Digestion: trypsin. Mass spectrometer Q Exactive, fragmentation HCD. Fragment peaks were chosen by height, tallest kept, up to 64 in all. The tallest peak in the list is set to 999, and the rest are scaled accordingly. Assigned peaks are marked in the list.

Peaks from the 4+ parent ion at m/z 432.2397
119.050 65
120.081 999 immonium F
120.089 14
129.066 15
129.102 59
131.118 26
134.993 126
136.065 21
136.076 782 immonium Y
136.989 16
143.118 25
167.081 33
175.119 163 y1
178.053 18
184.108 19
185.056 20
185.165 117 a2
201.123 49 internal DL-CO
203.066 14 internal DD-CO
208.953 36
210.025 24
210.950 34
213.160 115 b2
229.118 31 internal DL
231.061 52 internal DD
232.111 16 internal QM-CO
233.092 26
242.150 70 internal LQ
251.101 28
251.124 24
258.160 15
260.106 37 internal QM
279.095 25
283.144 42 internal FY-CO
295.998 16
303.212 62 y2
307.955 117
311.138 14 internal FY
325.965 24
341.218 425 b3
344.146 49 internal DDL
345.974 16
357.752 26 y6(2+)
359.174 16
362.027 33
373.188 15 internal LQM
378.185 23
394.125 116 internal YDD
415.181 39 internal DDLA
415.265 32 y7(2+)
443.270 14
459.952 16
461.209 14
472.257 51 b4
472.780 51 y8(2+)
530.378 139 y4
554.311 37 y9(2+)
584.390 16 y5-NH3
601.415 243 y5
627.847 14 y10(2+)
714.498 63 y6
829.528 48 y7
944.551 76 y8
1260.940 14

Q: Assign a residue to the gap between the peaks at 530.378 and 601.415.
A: The observed gap, 71.037, agrees with the residue mass of alanine (A), 71.037.

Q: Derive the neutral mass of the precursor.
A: 1724.930 Da; that is (m/z − 1.00728) times 4.

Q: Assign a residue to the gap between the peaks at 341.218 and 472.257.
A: Gap: 131.039 | Match: methionine (M) | Residue mass: 131.040

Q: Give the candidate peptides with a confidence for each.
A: VLQMFYDDLAVKKR (0.99)